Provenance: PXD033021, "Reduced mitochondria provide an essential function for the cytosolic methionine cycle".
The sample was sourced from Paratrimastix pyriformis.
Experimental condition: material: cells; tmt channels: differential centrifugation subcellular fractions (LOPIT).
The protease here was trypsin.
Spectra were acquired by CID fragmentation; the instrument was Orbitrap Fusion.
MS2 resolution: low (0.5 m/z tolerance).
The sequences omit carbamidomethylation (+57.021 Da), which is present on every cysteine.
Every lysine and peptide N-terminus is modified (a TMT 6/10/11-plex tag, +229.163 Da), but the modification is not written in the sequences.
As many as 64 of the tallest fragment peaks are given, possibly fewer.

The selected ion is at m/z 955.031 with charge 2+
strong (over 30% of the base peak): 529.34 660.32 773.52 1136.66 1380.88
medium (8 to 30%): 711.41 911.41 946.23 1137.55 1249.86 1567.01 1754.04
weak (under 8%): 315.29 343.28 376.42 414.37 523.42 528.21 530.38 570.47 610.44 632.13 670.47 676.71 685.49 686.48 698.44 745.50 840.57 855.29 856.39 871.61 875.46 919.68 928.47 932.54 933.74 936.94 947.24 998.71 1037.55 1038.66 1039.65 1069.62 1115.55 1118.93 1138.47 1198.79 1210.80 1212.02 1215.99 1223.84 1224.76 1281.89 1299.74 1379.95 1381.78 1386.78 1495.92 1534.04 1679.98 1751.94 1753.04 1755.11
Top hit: IADMLPQAETSFK
Assignment confidence: firm
Next best: -
Modifications: only the fixed ones; Formula: C80[13C]8H143N17[15N]2O25S; Theoretical neutral mass: 1908.0432 Da; Organism: Paratrimastix pyriformis; Measured neutral mass: 1908.047 Da
Peak identities: 1136.66 -> y8 | 773.52 -> b5 | 529.34 -> b3 | 660.32 -> b4 | 1380.88 -> y10 | 1567.01 -> y12 | 1137.55 -> y8 13C | 946.23 -> parent-H2O++ | 1249.86 -> y9 | 711.41 -> y4 | 911.41 -> y6 | 1198.79 -> b9 | 745.50 -> a5 | 1495.92 -> y11 | 376.42 -> y1 | 610.44 -> y3 | 1381.78 -> y10 13C | 343.28 -> b1 | 840.57 -> y5 | 523.42 -> y2 | 1534.04 -> b12 | 998.71 -> b7 | 1039.65 -> y7 | 1299.74 -> b10 | 414.37 -> b2 | 1069.62 -> b8 | 530.38 -> b3 13C | 315.29 -> a1 | 1281.89 -> b10-H2O | 1386.78 -> b11